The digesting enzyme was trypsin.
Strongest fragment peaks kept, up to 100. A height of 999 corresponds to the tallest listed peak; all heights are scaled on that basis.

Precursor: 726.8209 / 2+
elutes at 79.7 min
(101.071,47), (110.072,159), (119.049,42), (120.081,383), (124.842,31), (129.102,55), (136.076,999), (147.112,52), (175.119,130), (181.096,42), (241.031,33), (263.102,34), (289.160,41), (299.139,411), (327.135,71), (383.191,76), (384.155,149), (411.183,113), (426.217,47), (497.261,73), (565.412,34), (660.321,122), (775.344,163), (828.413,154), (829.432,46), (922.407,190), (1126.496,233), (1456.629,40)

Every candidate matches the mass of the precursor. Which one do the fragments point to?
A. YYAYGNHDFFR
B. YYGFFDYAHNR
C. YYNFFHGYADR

Chosen: B (YYGFFDYAHNR).

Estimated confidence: 0.99
Annotation: {"H immonium": 110.072, "F immonium": 120.081, "Y immonium": 136.076, "y1": 175.119, "int(FD)": 263.102, "y2": 289.160, "a2": 299.139, "b2": 327.135, "b3": 384.155, "y3": 426.217, "y4": 497.261, "y5": 660.321, "y6": 775.344, "y7": 922.407, "y9": 1126.496}